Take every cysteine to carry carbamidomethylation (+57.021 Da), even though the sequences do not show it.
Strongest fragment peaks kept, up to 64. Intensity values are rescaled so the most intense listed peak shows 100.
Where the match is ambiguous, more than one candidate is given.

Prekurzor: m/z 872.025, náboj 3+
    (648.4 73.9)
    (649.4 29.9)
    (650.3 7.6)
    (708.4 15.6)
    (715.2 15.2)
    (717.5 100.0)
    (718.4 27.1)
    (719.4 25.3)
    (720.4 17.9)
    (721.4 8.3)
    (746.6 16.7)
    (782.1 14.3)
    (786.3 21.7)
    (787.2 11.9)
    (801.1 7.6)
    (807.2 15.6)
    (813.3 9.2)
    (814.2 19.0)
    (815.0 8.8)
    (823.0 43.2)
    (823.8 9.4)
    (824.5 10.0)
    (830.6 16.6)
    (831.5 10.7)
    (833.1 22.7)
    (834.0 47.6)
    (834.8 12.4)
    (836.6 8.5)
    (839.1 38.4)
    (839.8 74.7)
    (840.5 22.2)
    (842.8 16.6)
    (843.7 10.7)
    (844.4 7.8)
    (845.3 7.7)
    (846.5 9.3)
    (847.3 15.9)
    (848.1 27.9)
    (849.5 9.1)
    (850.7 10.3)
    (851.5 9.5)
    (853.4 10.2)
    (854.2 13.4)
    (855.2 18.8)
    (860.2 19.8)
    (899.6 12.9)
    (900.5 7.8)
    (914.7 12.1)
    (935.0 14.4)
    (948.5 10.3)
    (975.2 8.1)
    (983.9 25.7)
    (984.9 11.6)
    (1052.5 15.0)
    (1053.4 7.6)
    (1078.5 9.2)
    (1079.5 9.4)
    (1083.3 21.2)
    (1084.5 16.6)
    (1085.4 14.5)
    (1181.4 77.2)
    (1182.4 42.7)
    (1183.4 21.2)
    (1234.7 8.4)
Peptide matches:
- LLEDVGS[+79.9663]EEEPEEDDEAPFQEK, high
Mods: phosphorylation on S7
Elemental formula: C107H161N24O50P
Matched intensity: 40%
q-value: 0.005
Protein: Nuclear ubiquitous casein and cyclin-dependent kinase substrate 1 (Nucks1, Q80XU3)
Location: 107-128
Organism: Mus musculus
Termini: one end was not made by the enzyme
Order taken from the database: L1-E8, P11-E13, D14-E16, P18-E21
Annotation:
| m/z | ion |
|---|---|
| 648.4 | y5 |
| 649.4 | y5 isotope |
| 717.5 | y12^2+ |
| 782.1 | y13^2+ |
| 834.8 | b15-H3PO4^2+ |
| 839.8 | parent-H3PO4^3+ |
| 846.5 | y14^2+ |
| 899.6 | b16-H3PO4^2+ |
| 935.0 | b17-H3PO4^2+ |
| 948.5 | b16^2+ |
| 983.9 | b17^2+ or b18-H3PO4^2+ |
| 1078.5 | y9 |
| 1181.4 | b10 |
| 1182.4 | b10 isotope |
| 1234.7 | b21^2+ |

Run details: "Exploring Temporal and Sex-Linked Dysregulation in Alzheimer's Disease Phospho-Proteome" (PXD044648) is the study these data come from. The sample is from Mus musculus. Hippocampus lysed in 2% SDS with protease/phosphatase inhibitors, FASP digestion with LysC/trypsin, C18 desalting, TiO2 phosphopeptide enrichment; 300 ng injected, randomized; NanoAcquity UPLC with Orbitrap Elite LC-MS/MS. Experimental condition: material: hippocampus; time: 9 months of age; extract: TiO2-enriched phosphopeptides. The peptides come from proteins digested with trypsin. Spectra from LTQ Orbitrap Elite, fragmentation method CID. Fragment m/z values are accurate only to about 0.5.